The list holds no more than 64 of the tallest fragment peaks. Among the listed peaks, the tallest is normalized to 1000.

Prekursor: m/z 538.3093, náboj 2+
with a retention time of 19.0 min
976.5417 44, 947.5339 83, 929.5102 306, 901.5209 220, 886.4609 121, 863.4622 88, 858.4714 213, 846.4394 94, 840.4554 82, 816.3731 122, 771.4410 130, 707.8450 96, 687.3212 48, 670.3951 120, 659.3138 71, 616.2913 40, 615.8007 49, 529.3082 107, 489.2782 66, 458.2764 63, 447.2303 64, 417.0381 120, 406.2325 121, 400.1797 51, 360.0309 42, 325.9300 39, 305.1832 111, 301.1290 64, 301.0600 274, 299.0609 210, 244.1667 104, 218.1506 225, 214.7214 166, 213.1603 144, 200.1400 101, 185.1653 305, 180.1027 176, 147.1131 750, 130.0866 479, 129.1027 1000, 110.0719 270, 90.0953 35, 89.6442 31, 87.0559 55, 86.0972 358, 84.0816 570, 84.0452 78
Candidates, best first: {"VLARTETSAK": 0.99}
Mods: none; Monoisotopic mass: 1074.6033 Da; Error: +0.7 ppm; Intensity explained: 67%; Backbone bonds with an ion: 6 of 9; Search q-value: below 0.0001; Source protein: PWWP domain-containing DNA repair factor 3A (Pwwp3a, Q6DID5); Protein positions: 20-29; Organism: Mus musculus; Precursor neutral mass: 1074.604 Da; Order not fixed by the main ion series: A3-E6
Labelled peaks:
976.5417 44 [y9], 947.5339 83 [?], 929.5102 306 [b9], 901.5209 220 [?], 886.4609 121 [?], 863.4622 88 [y8], 858.4714 213 [b8], 846.4394 94 [y8-NH3], 840.4554 82 [b8-H2O], 816.3731 122 [?], 771.4410 130 [b7], 707.8450 96 [?], 687.3212 48 [?], 670.3951 120 [b6], 659.3138 71 [?], 616.2913 40 [?], 615.8007 49 [?], 529.3082 107 [prec-H2O²⁺], 489.2782 66 [?], 458.2764 63 [?], 447.2303 64 [?], 417.0381 120 [?], 406.2325 121 [y4], 400.1797 51 [?], 360.0309 42 [?], 325.9300 39 [?], 305.1832 111 [y3], 301.1290 64 [?], 301.0600 274 [?], 299.0609 210 [?], 244.1667 104 [?], 218.1506 225 [y2], 214.7214 166 [?], 213.1603 144 [b2], 200.1400 101 [y2-H2O], 185.1653 305 [a2], 180.1027 176 [?], 147.1131 750 [y1], 130.0866 479 [y1-NH3], 129.1027 1000 [y1-H2O], 110.0719 270 [?], 90.0953 35 [?], 89.6442 31 [?], 87.0559 55 [?], 86.0972 358 [immonium L/I], 84.0816 570 [immonium K-NH3], 84.0452 78 [immonium E-H2O]

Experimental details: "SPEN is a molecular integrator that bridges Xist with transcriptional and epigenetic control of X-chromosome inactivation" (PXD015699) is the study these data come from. Source organism: Mus musculus. Conditions of this sample: material: nuclear extract; extract: GFP-trap immunoprecipitate. For digestion, trypsin was used. Acquisition: HCD on Q Exactive HF-X.